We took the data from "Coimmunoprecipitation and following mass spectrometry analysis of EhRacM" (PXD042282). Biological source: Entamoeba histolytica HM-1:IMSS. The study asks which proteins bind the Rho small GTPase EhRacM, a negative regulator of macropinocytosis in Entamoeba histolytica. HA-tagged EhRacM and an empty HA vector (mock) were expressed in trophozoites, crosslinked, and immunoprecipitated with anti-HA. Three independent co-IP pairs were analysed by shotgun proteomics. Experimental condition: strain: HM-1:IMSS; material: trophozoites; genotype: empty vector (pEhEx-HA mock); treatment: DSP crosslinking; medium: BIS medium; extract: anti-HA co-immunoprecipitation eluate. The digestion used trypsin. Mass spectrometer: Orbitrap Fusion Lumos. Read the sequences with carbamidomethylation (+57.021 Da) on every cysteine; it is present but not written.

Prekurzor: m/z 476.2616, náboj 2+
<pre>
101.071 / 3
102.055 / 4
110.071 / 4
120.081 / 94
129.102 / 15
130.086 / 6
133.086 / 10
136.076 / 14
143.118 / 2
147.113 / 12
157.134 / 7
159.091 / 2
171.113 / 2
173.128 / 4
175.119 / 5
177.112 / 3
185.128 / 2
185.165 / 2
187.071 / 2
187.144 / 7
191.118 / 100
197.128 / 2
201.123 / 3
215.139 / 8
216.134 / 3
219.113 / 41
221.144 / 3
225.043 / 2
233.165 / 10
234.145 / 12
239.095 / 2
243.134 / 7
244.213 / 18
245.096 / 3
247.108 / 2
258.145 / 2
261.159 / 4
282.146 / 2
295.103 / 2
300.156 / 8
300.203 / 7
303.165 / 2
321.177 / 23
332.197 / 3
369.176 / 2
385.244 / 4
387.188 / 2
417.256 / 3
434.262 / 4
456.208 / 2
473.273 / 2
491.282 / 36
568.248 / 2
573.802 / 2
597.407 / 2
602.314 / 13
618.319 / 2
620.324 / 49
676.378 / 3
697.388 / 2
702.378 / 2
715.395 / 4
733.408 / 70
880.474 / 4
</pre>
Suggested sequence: AFLEGLSSK
Confidence in the match: 99%
PTMs: none
Formula: C43H70N10O14
Theoretical neutral mass: 950.5073 Da
Explained intensity: 82%
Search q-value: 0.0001
Protein match: Iron-sulfur flavoprotein, putative (EHI_134740, C4M023)
Location: 24-32
Protein's organism: Entamoeba histolytica
Neutral mass: 950.509 Da
Fragment assignments: y1 = 147.11, y2 = 234.15, y3 = 321.18, y4 = 434.26, y5 = 491.28, y6 = 620.32, y7 = 733.41, y8 = 880.47, b2 = 219.11, b3 = 332.20, y1-18 = 129.10, y1-17 = 130.09, y2-18 = 216.13, y3-18 = 303.17, y5-18 = 473.27, y6-18 = 602.31, y7-18 = 715.40, a2 = 191.12, int GL-28 = 143.12, int GL = 171.11, int LS-28 = 173.13, int EG = 187.07, int LS = 201.12, int LE-28 = 215.14, int FL-28 = 233.17, int LE = 243.13, int GLS = 258.15, int FL = 261.16, int LEG-18 = 282.15, int LEG = 300.16, int EGLS = 387.19, imm(E) = 102.06, imm(F) = 120.08